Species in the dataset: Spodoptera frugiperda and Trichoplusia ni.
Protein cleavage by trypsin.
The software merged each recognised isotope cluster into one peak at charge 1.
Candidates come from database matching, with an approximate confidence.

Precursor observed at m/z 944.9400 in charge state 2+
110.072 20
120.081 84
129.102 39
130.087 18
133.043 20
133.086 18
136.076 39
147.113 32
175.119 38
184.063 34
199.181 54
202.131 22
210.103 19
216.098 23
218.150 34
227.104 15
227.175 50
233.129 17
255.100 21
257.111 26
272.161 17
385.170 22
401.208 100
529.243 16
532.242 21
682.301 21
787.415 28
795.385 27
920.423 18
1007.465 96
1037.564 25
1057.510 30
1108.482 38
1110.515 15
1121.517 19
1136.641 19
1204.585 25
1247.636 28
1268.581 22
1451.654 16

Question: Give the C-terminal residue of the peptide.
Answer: R (arginine).

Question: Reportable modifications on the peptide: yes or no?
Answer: Yes, the peptide is modified: carbamidomethylation on C5, carbamidomethylation on C11 and oxidation on M13.

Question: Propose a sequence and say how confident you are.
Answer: IIFSC(+57.02)FNPDIC(+57.02)TM(+15.99)VR (prob. 0.99)

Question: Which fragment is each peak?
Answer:
ion	m/z
y1	175.12
y5	682.30
y6	795.39
y8	1007.47
y9	1121.52
y10	1268.58
b2	227.18
y9-CH4SO	1057.51
y10-CH4SO	1204.59
a2	199.18
imm. F	120.08
imm. C(cam)	133.04

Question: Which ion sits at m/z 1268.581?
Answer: That peak, m/z 1268.581, is y10: the last 10 residues (FNPDICTMVR), charge 1+.

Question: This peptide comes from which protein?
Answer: Glycerophosphocholine phosphodiesterase GPCPD1 isoform X1 (LOC118273483, A0A9R0DAF9, Spodoptera frugiperda), residues 516 to 530; number of other genes with the same peptide: 1.